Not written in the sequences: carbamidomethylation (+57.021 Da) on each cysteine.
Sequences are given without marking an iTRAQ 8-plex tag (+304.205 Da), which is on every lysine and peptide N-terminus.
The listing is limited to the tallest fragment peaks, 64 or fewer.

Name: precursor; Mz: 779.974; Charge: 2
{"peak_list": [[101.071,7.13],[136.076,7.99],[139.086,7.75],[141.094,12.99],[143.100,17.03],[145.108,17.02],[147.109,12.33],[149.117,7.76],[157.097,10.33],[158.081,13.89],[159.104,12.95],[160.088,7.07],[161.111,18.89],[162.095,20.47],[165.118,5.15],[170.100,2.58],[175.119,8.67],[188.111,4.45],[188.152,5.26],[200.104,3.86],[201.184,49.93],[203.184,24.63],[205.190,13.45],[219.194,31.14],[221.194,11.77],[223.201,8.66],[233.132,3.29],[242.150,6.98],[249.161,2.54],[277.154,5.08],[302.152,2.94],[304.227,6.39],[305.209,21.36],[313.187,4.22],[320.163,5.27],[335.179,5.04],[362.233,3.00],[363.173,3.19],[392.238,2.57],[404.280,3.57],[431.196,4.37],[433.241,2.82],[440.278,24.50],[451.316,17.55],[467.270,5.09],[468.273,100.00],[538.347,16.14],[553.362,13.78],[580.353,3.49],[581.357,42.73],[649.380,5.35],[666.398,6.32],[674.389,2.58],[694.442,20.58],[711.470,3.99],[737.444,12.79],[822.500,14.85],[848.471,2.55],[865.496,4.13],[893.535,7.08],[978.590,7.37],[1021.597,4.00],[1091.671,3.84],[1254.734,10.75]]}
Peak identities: 451.316 = y1; 538.347 = y2; 666.398 = y3; 737.444 = y4; 865.496 = y5; 978.590 = y6; 1091.671 = y7; 468.273 = b1; 581.357 = b2; 694.442 = b3; 822.500 = b4; 893.535 = b5; 1021.597 = b6; 649.380 = y3-NH3; 848.471 = y5-NH3; 440.278 = a1; 553.362 = a2; 200.104 = int. QA; 242.150 = int. LQ; 313.187 = int. LQA; 101.071 = immonium Q; 136.076 = immonium Y; 305.209 = tag ion
Best hit: YILQAQSK (99%)
PTMs: only the fixed ones; Formula: C57[13C]14H119N17[15N]2O19; Theoretical neutral mass: 1557.9340 Da; Explained intensity: 47%; Organism: Phaeodactylum tricornutum; Precursor neutral mass: 1557.933 Da; Order not shown by the fragments: none

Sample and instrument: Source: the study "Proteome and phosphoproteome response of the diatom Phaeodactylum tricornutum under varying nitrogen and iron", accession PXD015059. Sample: Phaeodactylum tricornutum. Sample conditions: material: cells. Enzyme used for proteolysis: trypsin. Tandem mass spectra were obtained on LTQ Orbitrap Velos.